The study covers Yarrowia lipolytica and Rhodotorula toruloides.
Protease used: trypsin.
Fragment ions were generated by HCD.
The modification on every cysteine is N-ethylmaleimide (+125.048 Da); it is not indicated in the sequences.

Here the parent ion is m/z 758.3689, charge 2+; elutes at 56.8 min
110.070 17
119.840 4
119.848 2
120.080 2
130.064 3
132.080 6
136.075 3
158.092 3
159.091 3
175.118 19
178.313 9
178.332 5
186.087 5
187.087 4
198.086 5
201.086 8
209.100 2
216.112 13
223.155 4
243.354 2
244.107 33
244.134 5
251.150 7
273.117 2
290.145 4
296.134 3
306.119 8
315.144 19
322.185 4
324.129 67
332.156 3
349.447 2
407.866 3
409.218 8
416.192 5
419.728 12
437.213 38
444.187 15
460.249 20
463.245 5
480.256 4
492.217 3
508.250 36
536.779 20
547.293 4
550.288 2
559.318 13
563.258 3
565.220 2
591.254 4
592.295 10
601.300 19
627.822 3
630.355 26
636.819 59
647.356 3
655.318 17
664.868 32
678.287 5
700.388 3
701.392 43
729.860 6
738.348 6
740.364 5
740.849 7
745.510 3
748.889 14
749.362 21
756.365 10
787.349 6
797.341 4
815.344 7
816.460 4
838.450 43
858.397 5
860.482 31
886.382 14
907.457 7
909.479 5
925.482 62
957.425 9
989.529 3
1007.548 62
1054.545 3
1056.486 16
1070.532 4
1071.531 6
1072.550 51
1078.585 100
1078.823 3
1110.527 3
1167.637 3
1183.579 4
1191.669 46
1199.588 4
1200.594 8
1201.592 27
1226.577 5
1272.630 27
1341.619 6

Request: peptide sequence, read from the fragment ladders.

In neutral form, the 2+ precursor at m/z 758.3689 has a mass of 1514.723 Da.

y ladder, read from the C-terminal end, beginning with water plus a proton (19.018):
y1 175.118: +156.100 = R
y2 290.145: +115.027 = D
y4 460.249: +170.104 = possibly A + V, or G + L/I (order not shown)
y5 559.318: +99.069 = V
y6 630.355: +71.037 = A
y7 701.392: +71.037 = A
y8 838.450: +137.058 = H
y9 925.482: +87.032 = S
y10 1072.550: +147.068 = F
y11 1201.592: +129.042 = E
y12 1272.630: +71.038 = A
The gap from the last y ion to the whole peptide (MH+) is 243.10, which corresponds to possibly D + Q, or E + N, or G + W (order not shown)

For the b series, read from the N-terminus and start from a proton (1.007):
b2 244.107: +243.100 = possibly D + Q, or E + N, or G + W (order not shown)
b3 315.144: +71.037 = A
b4 444.187: +129.043 = E
b5 591.254: +147.067 = F
b6 678.287: +87.033 = S
b7 815.344: +137.057 = H
b8 886.382: +71.038 = A
b9 957.425: +71.043 = A
b10 1056.486: +99.061 = V
b? 1341.619: +285.133 = possibly E + R, or V + W (order not shown)
End of the b ladder to MH+ - H2O: 156.10 = R

Combined: [243.100 Da]AEFSHAAV[170.104 Da]DR. These steps give only the mass of each gap.

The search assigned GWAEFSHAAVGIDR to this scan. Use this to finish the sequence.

243.100 = GW (calculated 243.101)
170.104 = GI (calculated 170.106)
Total: 1514.727 Da calculated, 1514.723 Da from the precursor.

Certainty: 99%
Fragment assignments:
y9	925.482
y12^2+	636.819
y10	1072.550
y7	701.392
y8	838.450
b2	244.107
y11	1201.592
y12	1272.630
y6	630.355
parent-H2O^2+	749.362
y4	460.249
y10^2+	536.779
y1	175.118
b3	315.144
y11^2+	601.300
immonium H	110.070
b10	1056.486
b4	444.187
b8	886.382
a2	216.112
y5	559.318
y8^2+	419.728
y11-H2O^2+	592.295
b9	957.425
internal-AE	201.086
b7	815.344
b13	1341.619
a7	787.349
y13^2+	729.860
y9^2+	463.245
b6	678.287
a4	416.192
y11-H2O	1183.579
y2	290.145
b7-H2O	797.341
b5	591.254
a5	563.258
y1-NH3	158.092
y10-H2O	1054.545
immonium W	159.091
internal-SHA	296.134
y2-NH3	273.117
immonium F	120.080